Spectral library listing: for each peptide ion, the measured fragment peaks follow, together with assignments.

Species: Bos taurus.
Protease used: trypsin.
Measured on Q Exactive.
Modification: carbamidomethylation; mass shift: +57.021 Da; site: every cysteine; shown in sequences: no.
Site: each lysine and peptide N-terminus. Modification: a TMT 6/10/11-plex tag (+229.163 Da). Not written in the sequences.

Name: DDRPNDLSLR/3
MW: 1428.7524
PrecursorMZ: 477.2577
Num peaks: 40
102.055 37
110.071 63
112.087 12 immonium R-NH3
120.081 14
133.043 10
158.092 15 y1-NH3
159.091 61
175.119 68 y1
230.170 100 whole tag
248.180 77
345.199 16 b1
349.218 15
362.206 25
363.215 11
376.276 45
390.200 61
433.243 14
442.259 20
447.312 46
456.257 14
460.223 11 b2
461.237 31
471.727 25 b6^2
486.796 26
488.319 17 y4
518.350 35
543.285 16 y9^2
555.327 21
571.786 13 b8^2
590.279 10
599.300 13 b3-NH3
635.864 15
636.365 23
697.430 11
708.400 13
725.418 17
796.452 17
797.441 15
799.443 16
814.443 14 y7
Est. probability: 99%

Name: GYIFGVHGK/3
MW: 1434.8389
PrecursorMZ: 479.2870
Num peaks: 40
110.071 100 immonium H
120.081 29 immonium F
136.076 4 immonium Y
138.066 1
166.061 2
195.088 4 internal HG
213.097 2
230.170 16 whole tag
237.134 2 internal VH
248.180 2
275.171 1
278.182 1
285.181 1
285.681 56 y3^2
287.191 6 b1
317.698 1
363.726 2 y5^2
376.276 11 y1
415.239 2
422.260 8 a2
432.295 2
433.297 73 y2
437.261 2 y6^2
447.312 2
450.255 23 b2
523.344 1
535.344 7 a3
563.339 27 b3
570.355 20 y3
639.359 1
639.859 2
640.865 2
682.413 3 a4
710.407 11 b4
726.446 3 y5
739.431 2 a5
766.428 1
767.429 41 b5
838.502 10 a6
866.498 12 b6
Est. probability: 99%